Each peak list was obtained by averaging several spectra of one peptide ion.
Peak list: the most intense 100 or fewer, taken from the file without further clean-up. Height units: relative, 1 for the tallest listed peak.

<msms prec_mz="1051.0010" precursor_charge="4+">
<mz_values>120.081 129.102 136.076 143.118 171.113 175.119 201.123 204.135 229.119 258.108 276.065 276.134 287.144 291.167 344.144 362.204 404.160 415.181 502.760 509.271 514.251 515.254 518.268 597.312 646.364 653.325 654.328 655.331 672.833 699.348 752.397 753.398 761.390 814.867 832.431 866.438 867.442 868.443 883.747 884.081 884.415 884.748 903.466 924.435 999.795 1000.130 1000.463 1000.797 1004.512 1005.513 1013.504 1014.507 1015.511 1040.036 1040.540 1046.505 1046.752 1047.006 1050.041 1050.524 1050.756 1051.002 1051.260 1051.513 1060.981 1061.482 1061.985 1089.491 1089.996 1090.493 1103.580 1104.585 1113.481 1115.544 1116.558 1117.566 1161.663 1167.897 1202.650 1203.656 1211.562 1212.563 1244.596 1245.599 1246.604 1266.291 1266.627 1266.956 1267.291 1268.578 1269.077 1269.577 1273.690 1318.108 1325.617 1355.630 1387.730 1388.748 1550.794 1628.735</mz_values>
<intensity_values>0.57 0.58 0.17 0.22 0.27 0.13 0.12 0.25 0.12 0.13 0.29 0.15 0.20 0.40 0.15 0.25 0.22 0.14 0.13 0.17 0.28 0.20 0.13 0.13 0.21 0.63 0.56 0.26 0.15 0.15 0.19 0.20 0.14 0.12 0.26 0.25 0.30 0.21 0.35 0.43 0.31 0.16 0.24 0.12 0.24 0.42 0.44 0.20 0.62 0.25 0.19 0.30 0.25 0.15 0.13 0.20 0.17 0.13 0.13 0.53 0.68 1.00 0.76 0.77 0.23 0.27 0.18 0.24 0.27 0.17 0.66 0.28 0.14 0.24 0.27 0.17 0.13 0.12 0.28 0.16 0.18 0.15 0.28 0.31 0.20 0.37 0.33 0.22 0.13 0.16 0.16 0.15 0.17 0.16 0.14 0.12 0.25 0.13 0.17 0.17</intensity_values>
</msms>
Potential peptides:
#1 C[Carbamidomethyl]DKPVVMVGAMRPSTSMSADGPFN[Deamidated]LYN[Deamidated]AVVTAADKASANR - 99%
Molecular formula: C177H286N50O60S4
Theoretical neutral mass: 4199.9748 Da
Intensity explained: 39%
From protein: L-asparaginase 2 (ansB, P00805)
Residues: 127-166
Organism: Escherichia coli
Explained peaks:
immonium F: 120.081
immonium Y: 136.076
y1: 175.119
AAD internal: 258.108
b2: 276.065
b3: 404.160
y10++: 502.760
y5: 518.268
y6: 646.364
b12++: 672.833
b6: 699.348
y7: 761.390
y8: 832.431
y9: 903.466
b17++: 924.435
y10: 1004.512
y10 iso1: 1005.513
parent-H2O++++: 1046.505
parent-NH3++++: 1046.752
parent-NH3++++ iso1: 1047.006
parent++++: 1051.002
parent++++ iso1: 1051.260
parent++++ iso2: 1051.513
b20++: 1060.981
b20++ iso1: 1061.482
b20++ iso2: 1061.985
b21++: 1089.491
b21++ iso1: 1089.996
b21++ iso2: 1090.493
y11: 1103.580
y11 iso1: 1104.585
y12: 1202.650
y12 iso1: 1203.656
b23++: 1211.562
y13: 1273.690

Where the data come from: Sample organism: Escherichia coli. Fragmentation = HCD.